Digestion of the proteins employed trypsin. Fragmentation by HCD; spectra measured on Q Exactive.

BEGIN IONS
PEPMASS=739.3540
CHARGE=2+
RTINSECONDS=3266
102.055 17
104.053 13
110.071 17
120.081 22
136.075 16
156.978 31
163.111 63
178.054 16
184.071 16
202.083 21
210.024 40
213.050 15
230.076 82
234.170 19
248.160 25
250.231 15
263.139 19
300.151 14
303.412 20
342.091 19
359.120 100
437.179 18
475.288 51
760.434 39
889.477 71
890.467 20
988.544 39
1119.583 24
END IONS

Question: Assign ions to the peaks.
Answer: {"102.055": "imm E", "104.053": "imm M", "202.083": "a2", "213.050": "b2-NH3", "230.076": "b2", "248.160": "y2", "342.091": "b3-NH3", "359.120": "b3", "475.288": "y4", "760.434": "y6", "889.477": "y7", "988.544": "y8", "1119.583": "y9"}

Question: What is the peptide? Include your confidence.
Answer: NDEMVEWVNLTK (99%)

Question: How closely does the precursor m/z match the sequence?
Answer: The deviation from the calculated m/z of 739.3532 is +1.1 ppm.

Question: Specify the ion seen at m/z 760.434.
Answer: Identity of m/z 760.434: y6 - the last 6 residues (WVNLTK), charge 1+.

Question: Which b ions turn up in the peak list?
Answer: b2 and b3.